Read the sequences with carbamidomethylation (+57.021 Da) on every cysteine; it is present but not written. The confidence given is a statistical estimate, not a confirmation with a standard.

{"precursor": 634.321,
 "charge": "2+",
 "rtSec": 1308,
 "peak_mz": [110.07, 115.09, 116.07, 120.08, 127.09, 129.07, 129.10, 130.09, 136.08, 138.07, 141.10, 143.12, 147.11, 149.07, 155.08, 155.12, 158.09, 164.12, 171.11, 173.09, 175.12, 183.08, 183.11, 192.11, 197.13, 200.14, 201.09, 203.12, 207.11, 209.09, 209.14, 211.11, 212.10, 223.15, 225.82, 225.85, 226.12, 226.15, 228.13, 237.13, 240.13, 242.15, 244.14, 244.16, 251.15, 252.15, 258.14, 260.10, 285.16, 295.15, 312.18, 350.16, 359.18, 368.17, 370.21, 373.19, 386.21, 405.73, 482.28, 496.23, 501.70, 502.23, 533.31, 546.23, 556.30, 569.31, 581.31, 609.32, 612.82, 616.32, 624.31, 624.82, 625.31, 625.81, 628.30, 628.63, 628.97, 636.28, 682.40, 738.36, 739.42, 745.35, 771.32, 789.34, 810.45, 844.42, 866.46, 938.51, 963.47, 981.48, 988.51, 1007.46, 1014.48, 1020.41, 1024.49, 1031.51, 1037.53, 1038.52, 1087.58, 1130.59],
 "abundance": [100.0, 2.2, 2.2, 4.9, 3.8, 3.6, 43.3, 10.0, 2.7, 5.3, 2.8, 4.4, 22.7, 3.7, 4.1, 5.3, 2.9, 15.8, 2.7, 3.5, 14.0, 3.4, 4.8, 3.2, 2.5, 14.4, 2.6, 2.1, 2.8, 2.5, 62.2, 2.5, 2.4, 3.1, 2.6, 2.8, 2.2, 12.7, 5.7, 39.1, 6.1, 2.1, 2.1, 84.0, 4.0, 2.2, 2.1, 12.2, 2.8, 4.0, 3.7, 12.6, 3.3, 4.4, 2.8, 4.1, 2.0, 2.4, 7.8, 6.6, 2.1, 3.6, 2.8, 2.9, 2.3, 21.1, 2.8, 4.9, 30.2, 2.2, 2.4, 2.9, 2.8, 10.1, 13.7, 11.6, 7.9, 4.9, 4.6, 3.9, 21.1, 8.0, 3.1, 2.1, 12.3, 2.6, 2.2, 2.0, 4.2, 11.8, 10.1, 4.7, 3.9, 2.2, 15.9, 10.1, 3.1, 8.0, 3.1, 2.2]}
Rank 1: HVMQLEK[+43.0058]DPK, 90%
PTMs: carbamylation on K7
Intensity explained: 54%
Species: Homo sapiens
Neutral mass: 1266.627 Da
What each peak is: 147.11 [y1], 244.16 [y2], 1031.51 [y8], 1130.59 [y9], 237.13 [b2], 368.17 [b3], 496.23 [b4], 609.32 [b5], 738.36 [b6], 1024.49 [b8], 129.10 [y1-H2O], 130.09 [y1-NH3], 226.15 [y2-H2O], 1014.48 [y8-NH3], 350.16 [b3-H2O], 1007.46 [b8-NH3], 209.14 [a2], 625.31 [parent-H2O++], 625.81 [parent-NH3++], 242.15 [int(QL)], 260.10 [int(MQ)], 373.19 [int(MQL)], 502.23 [int(MQLE)], 110.07 [imm H]

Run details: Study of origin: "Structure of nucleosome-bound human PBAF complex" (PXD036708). Species sampled: Homo sapiens. Recorded for this sample: strain: Expi293F; material: purified recombinant PBAF complex bound to acetylated nucleosome; treatment: DSS cross-linking with ADP-BeF3. The peptides come from proteins digested with trypsin. MS/MS on Q Exactive, fragmentation by HCD.